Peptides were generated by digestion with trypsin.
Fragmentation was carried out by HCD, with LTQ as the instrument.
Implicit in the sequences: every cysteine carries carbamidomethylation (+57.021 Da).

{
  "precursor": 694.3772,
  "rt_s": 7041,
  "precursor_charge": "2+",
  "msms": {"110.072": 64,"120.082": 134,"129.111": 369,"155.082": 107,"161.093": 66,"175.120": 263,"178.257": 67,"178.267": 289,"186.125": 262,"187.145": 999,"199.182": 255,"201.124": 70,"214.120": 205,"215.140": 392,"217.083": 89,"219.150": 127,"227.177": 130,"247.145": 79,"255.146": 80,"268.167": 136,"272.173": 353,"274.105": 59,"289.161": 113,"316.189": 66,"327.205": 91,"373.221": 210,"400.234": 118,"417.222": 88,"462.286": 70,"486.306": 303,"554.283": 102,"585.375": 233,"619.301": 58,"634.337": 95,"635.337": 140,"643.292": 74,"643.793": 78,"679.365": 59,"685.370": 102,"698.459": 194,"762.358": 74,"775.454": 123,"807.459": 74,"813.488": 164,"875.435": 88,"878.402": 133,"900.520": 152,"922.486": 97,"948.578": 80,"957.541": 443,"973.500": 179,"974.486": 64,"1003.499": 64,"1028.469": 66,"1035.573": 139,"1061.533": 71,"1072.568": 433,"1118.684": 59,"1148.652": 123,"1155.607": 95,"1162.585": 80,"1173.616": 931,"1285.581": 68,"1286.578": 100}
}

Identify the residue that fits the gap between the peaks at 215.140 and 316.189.
Here the gap is 101.049, a match for threonine (T) with its residue mass of 101.048.

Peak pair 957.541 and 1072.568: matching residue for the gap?
Difference 115.027, in line with aspartate (D) (residue mass 115.027).

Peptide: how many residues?
Its length is 13 residues.

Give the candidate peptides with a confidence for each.
TLTDGSDLVLTPR
ID confidence: high

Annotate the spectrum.
187.145: a2 | 1173.616: y11 | 957.541: y9 | 1072.568: y10 | 215.140: b2 | 272.173: y2 | 486.306: y4 | 175.120: y1 | 585.375: y5 | 373.221: y3 | 698.459: y6 | 813.488: y7 | 900.520: y8 | 635.337: y12-NH3++ | 685.370: precursor-H2O++ | 1155.607: y11-H2O | 217.083: TD internal | 255.146: y2-NH3 | 316.189: b3 | 274.105: TDG internal

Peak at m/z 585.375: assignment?
Ion: y5. m/z: 585.375. Corresponds to the last 5 residues (VLTPR), charge 1+.